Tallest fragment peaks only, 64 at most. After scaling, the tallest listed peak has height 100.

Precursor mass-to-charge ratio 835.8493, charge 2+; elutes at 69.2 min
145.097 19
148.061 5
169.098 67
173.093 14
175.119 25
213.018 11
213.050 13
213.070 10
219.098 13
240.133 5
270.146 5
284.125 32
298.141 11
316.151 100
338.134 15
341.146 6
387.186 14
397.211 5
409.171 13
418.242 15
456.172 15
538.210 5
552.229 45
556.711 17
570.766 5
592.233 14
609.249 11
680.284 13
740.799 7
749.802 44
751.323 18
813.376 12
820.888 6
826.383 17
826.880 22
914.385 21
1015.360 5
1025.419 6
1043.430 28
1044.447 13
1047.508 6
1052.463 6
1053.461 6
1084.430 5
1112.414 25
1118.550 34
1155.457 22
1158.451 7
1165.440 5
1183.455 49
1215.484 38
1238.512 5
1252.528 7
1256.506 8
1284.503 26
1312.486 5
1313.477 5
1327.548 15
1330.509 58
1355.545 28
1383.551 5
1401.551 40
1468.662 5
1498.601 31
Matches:
#1 TAPADGDEYAAAEAPAE plus a sodium ion in place of a proton (+21.982 Da), site not determined | 90%
Precursor neutral mass: 1669.684 Da
Peak annotations: y1+ = 148.061, y2+ = 219.098, y3+ = 316.151, y4+ = 387.186, y5+ = 538.210, y6+ = 609.249, y7+ = 680.284, y8+ = 751.323, y9+ = 914.385, y10+ = 1043.430, y11+ = 1158.451, y12+ = 1215.484, y13+ = 1330.509, y14+ = 1401.551, y15+ = 1498.601, b2+ = 173.093, b3+ = 270.146, b13+ = 1284.503, b14+ = 1355.545, y3-H2O+ = 298.141, y10-H2O+ = 1025.419, y13-H2O+ = 1312.486, y14-H2O+ = 1383.551, a2+ = 145.097, a13+ = 1256.506, a14+ = 1327.548, internal-AP = 169.098, internal-APA = 240.133, internal-PAD = 284.125, internal-PADG = 341.146, internal-PADGD = 456.172

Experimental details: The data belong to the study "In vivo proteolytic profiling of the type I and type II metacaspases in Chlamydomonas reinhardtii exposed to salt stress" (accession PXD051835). Biological source: Chlamydomonas reinhardtii. Conditions of this sample: material: cells; extract: N-terminal peptides enriched by strong cation exchange; mix: wild type (light label) and metacaspase mutant (heavy label). Cleavage enzyme: trypsin. Acquisition: HCD on Q Exactive HF.